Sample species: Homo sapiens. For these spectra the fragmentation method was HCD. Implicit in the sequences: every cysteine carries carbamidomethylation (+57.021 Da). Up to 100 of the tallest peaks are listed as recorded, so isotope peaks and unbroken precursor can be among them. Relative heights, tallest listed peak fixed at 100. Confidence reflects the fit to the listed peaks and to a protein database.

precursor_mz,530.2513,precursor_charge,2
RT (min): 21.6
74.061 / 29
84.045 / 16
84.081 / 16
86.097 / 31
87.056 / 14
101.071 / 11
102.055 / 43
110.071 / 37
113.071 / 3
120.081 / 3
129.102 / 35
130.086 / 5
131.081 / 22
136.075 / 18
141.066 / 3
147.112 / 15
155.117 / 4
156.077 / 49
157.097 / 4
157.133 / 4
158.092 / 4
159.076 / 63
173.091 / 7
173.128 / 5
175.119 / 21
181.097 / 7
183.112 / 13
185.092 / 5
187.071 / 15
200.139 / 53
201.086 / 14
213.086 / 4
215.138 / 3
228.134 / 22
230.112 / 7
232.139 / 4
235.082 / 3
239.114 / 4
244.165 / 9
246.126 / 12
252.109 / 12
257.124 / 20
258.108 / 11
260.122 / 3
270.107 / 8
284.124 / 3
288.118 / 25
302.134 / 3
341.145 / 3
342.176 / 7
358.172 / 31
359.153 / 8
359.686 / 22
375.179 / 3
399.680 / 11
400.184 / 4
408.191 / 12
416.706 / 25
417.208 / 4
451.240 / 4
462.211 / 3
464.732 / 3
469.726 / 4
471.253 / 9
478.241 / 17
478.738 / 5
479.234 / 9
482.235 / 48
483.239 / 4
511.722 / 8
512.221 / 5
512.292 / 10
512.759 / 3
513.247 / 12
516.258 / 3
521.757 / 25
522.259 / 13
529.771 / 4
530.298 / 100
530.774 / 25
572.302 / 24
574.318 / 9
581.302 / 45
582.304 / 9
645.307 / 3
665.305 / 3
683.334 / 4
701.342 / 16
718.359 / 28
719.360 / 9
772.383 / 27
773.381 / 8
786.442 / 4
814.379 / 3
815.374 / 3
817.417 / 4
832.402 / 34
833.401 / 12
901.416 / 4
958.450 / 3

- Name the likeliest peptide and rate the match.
  1) TGEAETITTH: 99%

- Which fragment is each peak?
  74.06 is a1 | 84.05 is immonium E-H2O | 86.10 is immonium L/I | 102.06 is immonium E | 110.07 is immonium H | 131.08 is a2 | 141.07 is b2-H2O | 156.08 is y1 | 159.08 is b2 | 239.11 is y2-H2O | 257.12 is y2 | 258.11 is internal-GEA | 260.12 is a3 | 270.11 is b3-H2O | 284.12 is internal-AET-H2O | 288.12 is b3 | 302.13 is internal-AET | 341.15 is b4-H2O | 342.18 is y6-H2O^2 | 358.17 is y3 | 359.15 is b4 | 471.25 is y4 | 572.30 is y5 | 683.33 is y6-H2O | 701.34 is y6 | 772.38 is y7 | 773.38 is y7+i | 901.42 is y8 | 958.45 is y9

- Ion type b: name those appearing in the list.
  b2, b3 and b4.

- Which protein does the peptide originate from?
  ER lumen protein-retaining receptor 2 (KDELR2, P33947), residues 141 to 150; the same sequence is also encoded elsewhere (other genes: 1).

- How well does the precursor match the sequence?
  Computed m/z 530.2513, giving 0.0 ppm error.

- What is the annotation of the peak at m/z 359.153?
  The peak at m/z 359.153 is assigned to b4, which represents the first 4 residues (TGEA), charge 1+.